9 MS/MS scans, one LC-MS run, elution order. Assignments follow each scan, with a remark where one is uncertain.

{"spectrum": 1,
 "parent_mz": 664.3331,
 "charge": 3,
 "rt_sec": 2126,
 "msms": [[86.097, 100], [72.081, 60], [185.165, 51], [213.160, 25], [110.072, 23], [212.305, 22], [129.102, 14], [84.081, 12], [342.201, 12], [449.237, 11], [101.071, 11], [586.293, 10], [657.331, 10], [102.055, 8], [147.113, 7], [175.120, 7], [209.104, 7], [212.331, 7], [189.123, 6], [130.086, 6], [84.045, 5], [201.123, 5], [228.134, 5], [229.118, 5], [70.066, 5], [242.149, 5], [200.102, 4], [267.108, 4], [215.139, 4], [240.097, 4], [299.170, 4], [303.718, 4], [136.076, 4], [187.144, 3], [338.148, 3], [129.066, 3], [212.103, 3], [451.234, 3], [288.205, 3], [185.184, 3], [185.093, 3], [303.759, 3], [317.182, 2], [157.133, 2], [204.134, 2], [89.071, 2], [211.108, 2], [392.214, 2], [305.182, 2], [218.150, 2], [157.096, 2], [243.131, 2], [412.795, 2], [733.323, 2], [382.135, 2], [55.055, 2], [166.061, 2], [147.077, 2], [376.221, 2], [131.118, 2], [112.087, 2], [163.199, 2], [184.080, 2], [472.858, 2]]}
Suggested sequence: LVEIAHEN(+0.98)GADAIAHGSTGK (0.90)
Modified residues: deamidation on N8
Molecular formula: C84H135N25O31
Protein: Argininosuccinate synthase (argG, A0A3F3H339)
Species: Fructobacillus tropaeoli
Interpreted peaks:
147.11: y1
204.13: y2
305.18: y3
392.21: y4
449.24: y5
586.29: y6
657.33: y7
213.16: b2
342.20: b3
129.10: y1-H2O
130.09: y1-NH3
185.17: a2
101.07: int(GA-CO)
129.07: int(GA)
201.12: int(VE-CO)
209.10: int(AH)
211.11: int(VE-H2O)
215.14: int(EI-CO)
229.12: int(VE)
243.13: int(EI)
267.11: int(HE)
338.15: int(AHE)
382.14: int(HEN(+0.98))
72.08: Imm-V
84.05: Imm-E-H2O
84.08: Imm-K-NH3
86.10: Imm-L/I
102.06: Imm-E
110.07: Imm-H

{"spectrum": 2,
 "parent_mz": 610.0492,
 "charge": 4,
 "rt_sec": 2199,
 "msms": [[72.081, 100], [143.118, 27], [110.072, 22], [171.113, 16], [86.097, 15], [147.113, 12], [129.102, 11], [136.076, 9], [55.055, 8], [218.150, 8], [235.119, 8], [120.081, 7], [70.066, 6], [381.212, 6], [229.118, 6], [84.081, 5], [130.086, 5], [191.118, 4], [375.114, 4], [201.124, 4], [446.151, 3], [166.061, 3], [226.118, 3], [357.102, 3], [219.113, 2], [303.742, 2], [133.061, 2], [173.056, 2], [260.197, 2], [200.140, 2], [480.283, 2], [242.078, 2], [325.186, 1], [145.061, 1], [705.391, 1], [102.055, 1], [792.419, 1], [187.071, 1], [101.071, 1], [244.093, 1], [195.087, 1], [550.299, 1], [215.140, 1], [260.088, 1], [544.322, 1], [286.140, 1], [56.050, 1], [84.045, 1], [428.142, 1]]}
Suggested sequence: VAN(+0.98)GSDPHNTGSSLHGLSPQVYAK (0.85)
Modified residues: deamidation on N3
Molecular formula: C104H161N31O37
Protein: Peptidoglycan transpeptidase (Penicillin-binding protein 2) (FtsI) (R53137_KAKDMLNK_01330, A0ABM9MZK7)
Species: Fructobacillus tropaeoli
Interpreted peaks:
147.11: y1
218.15: y2
381.21: y3
480.28: y4
705.39: y6
792.42: y7
550.30: y10++
171.11: b2
286.14: b3
129.10: y1-H2O
130.09: y1-NH3
200.14: y2-H2O
201.12: y2-NH3
143.12: a2
145.06: int(GS)
173.06: int(N(+0.98)G)
187.07: int(AN(+0.98))
195.09: int(HG)
226.12: int(PQ)
235.12: int(PH)
242.08: int(N(+0.98)GS-H2O)
244.09: int(AN(+0.98)G)
260.09: int(N(+0.98)GS)
325.19: int(PQV)
375.11: int(N(+0.98)GSD)
70.07: Imm-P
72.08: Imm-V
84.05: Imm-Q-NH3
84.08: Imm-K-NH3
86.10: Imm-L/I
101.07: Imm-Q
110.07: Imm-H
136.08: Imm-Y

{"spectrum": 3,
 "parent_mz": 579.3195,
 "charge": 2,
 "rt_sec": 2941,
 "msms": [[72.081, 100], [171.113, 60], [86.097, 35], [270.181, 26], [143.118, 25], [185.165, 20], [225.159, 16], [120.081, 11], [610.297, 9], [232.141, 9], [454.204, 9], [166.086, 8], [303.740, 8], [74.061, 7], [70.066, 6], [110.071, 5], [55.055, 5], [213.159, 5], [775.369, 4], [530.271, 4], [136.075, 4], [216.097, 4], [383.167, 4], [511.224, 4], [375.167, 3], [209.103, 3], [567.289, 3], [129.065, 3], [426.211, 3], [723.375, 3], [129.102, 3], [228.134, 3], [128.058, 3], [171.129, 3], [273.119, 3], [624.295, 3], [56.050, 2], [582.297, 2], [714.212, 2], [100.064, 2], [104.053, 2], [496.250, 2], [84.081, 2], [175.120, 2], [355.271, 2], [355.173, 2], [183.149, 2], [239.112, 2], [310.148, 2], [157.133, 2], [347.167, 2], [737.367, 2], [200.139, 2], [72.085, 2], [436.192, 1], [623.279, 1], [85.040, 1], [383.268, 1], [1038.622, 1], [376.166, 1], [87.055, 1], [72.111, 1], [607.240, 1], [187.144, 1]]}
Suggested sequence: VAVIGSTHAGVF (0.25)
Interpreted peaks:
166.09: y1
530.27: y5
775.37: y8
171.11: b2
270.18: b3
383.27: b4
143.12: a2
355.27: a4
129.07: int(AG)
185.17: int(VI-CO)
209.10: int(HA)
213.16: int(VI)
228.13: int(AGV)
239.11: int(TH)
383.17: int(GSTH)
72.08: Imm-V
74.06: Imm-T
86.10: Imm-L/I
110.07: Imm-H
120.08: Imm-F

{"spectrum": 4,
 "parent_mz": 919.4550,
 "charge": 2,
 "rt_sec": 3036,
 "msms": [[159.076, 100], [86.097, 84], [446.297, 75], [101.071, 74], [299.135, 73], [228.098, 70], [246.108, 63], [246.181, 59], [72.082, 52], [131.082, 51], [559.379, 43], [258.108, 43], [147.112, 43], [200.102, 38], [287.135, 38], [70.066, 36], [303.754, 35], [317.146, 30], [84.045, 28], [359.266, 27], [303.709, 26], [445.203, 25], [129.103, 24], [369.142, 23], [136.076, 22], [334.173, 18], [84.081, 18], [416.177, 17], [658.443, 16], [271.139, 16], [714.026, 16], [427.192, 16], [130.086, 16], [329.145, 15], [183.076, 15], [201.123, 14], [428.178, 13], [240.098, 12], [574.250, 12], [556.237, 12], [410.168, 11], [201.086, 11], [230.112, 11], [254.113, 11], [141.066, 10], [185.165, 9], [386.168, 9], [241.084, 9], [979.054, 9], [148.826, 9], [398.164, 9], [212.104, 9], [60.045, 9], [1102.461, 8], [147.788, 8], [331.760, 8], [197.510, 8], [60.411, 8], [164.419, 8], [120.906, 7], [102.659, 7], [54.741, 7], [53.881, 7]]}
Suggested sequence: SASAQEQDSSGMVLSIVK at M+1 (0.99)
Modified residues: none
Molecular formula: C75H129N21O30S
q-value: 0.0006
Interpreted peaks:
147.11: y1
246.18: y2
359.27: y3
446.30: y4
559.38: y5
658.44: y6
159.08: b2
246.11: b3
317.15: b4
445.20: b5
574.25: b6
129.10: y1-H2O
130.09: y1-NH3
141.07: b2-H2O
228.10: b3-H2O
299.14: b4-H2O
427.19: b5-H2O
428.18: b5-NH3
556.24: b6-H2O
60.05: a1
131.08: a2
200.10: int(AQ)
201.12: int(LS)
212.10: int(ASA-H2O)
230.11: int(ASA)
240.10: int(QE-H2O)
258.11: int(QE)
287.14: int(SAQ)
329.15: int(AQE)
386.17: int(QEQ)
416.18: int(SAQE)
72.08: Imm-V
84.05: Imm-E-H2O
84.08: Imm-K-NH3
86.10: Imm-L/I
101.07: Imm-Q

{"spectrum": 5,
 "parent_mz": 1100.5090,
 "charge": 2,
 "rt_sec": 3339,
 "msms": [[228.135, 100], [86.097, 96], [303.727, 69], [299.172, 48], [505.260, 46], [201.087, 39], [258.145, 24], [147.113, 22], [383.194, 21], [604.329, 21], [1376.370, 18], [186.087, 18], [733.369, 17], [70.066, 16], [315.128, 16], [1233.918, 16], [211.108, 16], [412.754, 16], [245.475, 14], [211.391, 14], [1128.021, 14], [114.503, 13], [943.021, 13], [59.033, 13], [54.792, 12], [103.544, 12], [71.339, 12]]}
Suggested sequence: LNAEEN(+0.98)GIENAFYEVGTAEK at M+1 (0.75); LNAEENGIEN(+0.98)AFYEVGTAEK at M+1 (0.15)
Interpreted peaks for the leading candidate:
147.11: y1
505.26: y5
604.33: y6
733.37: y7
228.14: b2
299.17: b3
258.15: y2-H2O
211.11: b2-NH3
186.09: int(NA)
201.09: int(AE)
315.13: int(NAE)
86.10: Imm-L/I

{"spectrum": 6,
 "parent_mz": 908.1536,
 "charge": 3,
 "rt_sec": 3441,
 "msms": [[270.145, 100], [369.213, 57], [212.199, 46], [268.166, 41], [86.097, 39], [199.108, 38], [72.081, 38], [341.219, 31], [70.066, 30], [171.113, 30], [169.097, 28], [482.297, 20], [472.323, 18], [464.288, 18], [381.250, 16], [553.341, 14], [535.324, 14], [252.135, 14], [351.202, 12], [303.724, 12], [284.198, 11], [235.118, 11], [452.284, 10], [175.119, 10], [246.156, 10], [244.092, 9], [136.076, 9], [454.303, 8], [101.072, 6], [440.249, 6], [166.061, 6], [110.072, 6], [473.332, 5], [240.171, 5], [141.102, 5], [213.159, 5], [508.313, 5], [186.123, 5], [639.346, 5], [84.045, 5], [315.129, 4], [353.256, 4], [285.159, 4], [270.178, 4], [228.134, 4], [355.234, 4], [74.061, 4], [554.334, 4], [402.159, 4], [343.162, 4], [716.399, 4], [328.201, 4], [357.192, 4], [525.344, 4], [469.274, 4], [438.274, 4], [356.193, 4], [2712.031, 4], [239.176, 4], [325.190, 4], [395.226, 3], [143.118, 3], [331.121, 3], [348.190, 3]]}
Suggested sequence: TPAVLAYAGSADQVVPHQQSIDLIAR at M+2 (0.90)
Modified residues: none
Molecular formula: C120H194N34O38
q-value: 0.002
Interpreted peaks:
175.12: y1
246.16: y2
472.32: y4
639.35: y11++
199.11: b2
270.15: b3
369.21: b4
482.30: b5
716.40: b7
252.14: b3-H2O
351.20: b4-H2O
464.29: b5-H2O
535.32: b6-H2O
74.06: a1
171.11: a2
341.22: a4
454.30: a5
141.10: int(PA-CO)
169.10: int(PA)
213.16: int(VL)
228.13: int(QV)
235.12: int(PH)
244.09: int(DQ)
268.17: int(PAV)
284.20: int(AVL)
315.13: int(ADQ)
343.16: int(DQV)
348.19: int(LAY)
355.23: int(AVLA)
381.25: int(PAVL)
402.16: int(SADQ)
452.28: int(PAVLA)
70.07: Imm-P
72.08: Imm-V
84.05: Imm-Q-NH3
86.10: Imm-L/I
101.07: Imm-Q
110.07: Imm-H
136.08: Imm-Y

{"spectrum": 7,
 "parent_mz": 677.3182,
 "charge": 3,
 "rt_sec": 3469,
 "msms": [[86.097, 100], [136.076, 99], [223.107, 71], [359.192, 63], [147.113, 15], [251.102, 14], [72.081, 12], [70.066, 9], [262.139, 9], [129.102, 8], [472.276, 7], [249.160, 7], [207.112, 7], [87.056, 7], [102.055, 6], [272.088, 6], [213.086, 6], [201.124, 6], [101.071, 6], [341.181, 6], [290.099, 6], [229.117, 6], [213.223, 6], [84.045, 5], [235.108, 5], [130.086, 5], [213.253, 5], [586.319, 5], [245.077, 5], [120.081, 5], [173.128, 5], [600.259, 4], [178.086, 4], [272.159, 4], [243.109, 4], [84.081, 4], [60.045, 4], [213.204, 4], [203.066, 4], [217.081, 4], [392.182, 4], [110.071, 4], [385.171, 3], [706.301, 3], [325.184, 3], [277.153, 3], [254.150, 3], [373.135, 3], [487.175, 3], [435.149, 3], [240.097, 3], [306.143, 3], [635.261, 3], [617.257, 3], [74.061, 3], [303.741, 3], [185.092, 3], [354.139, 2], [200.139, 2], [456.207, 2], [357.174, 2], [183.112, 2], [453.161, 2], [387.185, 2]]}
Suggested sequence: SYSDSLAAYLDEQNLPDK at M+1 (0.90)
Modified residues: none
Molecular formula: C88H133N21O34
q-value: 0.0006
Protein: D-alanine--D-alanyl carrier protein ligase (dltA, A0ABN9YRP7)
Species: Fructobacillus tropaeoli
Interpreted peaks:
147.11: y1
74.06: y1++
262.14: y2
359.19: y3
472.28: y4
586.32: y5
251.10: b2
453.16: b4
129.10: y1-H2O
130.09: y1-NH3
341.18: y3-H2O
435.15: b4-H2O
635.26: b6-H2O
706.30: b7-H2O
60.05: a1
223.11: a2
173.13: int(SL-CO)
183.11: int(SL-H2O)
185.09: int(PD-CO)
201.12: int(SL)
203.07: int(SD)
207.11: int(AY-CO)
213.09: int(PD)
217.08: int(DE-CO)
229.12: int(LD)
235.11: int(AY)
243.11: int(QN)
245.08: int(DE)
249.16: int(YL-CO)
254.15: int(SLA-H2O)
272.09: int(SDS-H2O)
272.16: int(SLA)
277.15: int(YL)
290.10: int(SDS)
306.14: int(AAY)
325.18: int(NLP)
373.14: int(DEQ)
387.19: int(DSLA)
392.18: int(YLD)
487.18: int(DEQN)
70.07: Imm-P
84.05: Imm-E-H2O
84.08: Imm-K-NH3
86.10: Imm-L/I
87.06: Imm-N
101.07: Imm-Q
102.06: Imm-E
136.08: Imm-Y

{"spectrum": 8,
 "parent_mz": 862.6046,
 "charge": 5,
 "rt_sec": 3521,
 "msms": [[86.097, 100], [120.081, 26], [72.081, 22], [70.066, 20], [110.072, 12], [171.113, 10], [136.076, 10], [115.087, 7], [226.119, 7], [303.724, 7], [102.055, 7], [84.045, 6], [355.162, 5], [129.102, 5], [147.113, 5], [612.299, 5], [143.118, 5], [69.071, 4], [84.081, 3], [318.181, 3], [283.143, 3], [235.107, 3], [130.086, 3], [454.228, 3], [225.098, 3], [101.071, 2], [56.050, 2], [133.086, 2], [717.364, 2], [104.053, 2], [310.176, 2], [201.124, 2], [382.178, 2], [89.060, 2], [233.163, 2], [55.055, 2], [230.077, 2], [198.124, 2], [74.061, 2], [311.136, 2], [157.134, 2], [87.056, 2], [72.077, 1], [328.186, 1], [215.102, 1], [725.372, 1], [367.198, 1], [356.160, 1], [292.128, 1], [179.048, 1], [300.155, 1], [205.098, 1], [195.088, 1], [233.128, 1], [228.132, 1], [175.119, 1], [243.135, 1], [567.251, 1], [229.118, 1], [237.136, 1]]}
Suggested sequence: IGFISHVDTADFESEHVNPQEVDNYDGHSVLELGTSGYK at M+3 (0.55)
Interpreted peaks:
147.11: y1
74.06: y1++
310.18: y2
367.20: y3
454.23: y4
612.30: y6
171.11: b2
318.18: b3
129.10: y1-H2O
130.09: y1-NH3
143.12: a2
195.09: int(GH)
198.12: int(PQ-CO)
201.12: int(IS)
205.10: int(GF)
215.10: int(VD)
225.10: int(SH)
226.12: int(PQ)
229.12: int(EV)
230.08: int(DN)
237.14: int(HV)
243.14: int(LE)
300.16: int(ELG)
355.16: int(PQE)
70.07: Imm-P
72.08: Imm-V
84.05: Imm-E-H2O
84.08: Imm-K-NH3
86.10: Imm-L/I
87.06: Imm-N
101.07: Imm-Q
102.06: Imm-E
110.07: Imm-H
120.08: Imm-F
136.08: Imm-Y

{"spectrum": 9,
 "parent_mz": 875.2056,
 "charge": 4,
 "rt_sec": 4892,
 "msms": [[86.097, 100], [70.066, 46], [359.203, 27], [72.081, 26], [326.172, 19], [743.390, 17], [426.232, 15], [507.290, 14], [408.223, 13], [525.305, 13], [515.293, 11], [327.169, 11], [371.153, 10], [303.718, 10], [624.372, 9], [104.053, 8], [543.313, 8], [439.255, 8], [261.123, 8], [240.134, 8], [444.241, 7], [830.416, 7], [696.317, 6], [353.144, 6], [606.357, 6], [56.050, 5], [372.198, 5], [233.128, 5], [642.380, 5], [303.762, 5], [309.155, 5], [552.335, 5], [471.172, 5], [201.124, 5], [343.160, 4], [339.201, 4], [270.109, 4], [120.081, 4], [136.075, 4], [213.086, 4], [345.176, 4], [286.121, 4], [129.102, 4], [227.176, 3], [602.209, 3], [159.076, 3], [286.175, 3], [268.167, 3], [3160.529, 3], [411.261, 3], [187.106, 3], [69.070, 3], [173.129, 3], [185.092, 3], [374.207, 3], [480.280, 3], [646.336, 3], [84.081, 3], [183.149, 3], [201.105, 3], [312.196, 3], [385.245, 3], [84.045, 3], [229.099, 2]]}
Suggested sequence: GTVSVVVPEEDM(+15.99)PYLPDGTPIDILLSPMGVPSR at M+1 (0.90)
Modified residues: oxidation on M12
Molecular formula: C155H250N36O51S2
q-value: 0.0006
Protein: DNA-directed RNA polymerase subunit beta (rpoB, A0A3F3HHE0)
Species: Fructobacillus tropaeoli
Interpreted peaks:
359.20: y3
515.29: y5
646.34: y6
743.39: y7
372.20: y7++
830.42: y8
159.08: b2
345.18: b4
444.24: b5
543.31: b6
642.38: b7
240.13: b3-H2O
327.17: b4-H2O
426.23: b5-H2O
525.31: b6-H2O
624.37: b7-H2O
173.13: int(TV-CO)
185.09: int(SP)
187.11: int(VS)
201.11: int(PM-CO)
201.12: int(TV)
213.09: int(PD)
227.18: int(IL)
229.10: int(PM)
233.13: int(PY-CO)
261.12: int(PY)
268.17: int(VSV-H2O)
270.11: int(PDG)
286.12: int(PMG)
286.18: int(VSV)
326.17: int(VPE)
371.15: int(PDGT)
374.21: int(PYL)
385.25: int(VSVV)
411.26: int(LLSP)
439.26: int(PIDI)
471.17: int(PEED)
552.34: int(PIDIL)
70.07: Imm-P
72.08: Imm-V
84.05: Imm-E-H2O
86.10: Imm-L/I
104.05: Imm-M
136.08: Imm-Y

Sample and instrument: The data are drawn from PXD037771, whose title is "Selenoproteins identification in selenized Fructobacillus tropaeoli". Source organism: Fructobacillus tropaeoli. Experimental condition: strain: CRL 2034; material: cell-free extract; medium: MRSf; time: 24 h growth; extract: size-exclusion chromatography selenium peak fraction, trypsin digest. Digestion was done with trypsin. Instrument and fragmentation method: Q Exactive HF, HCD.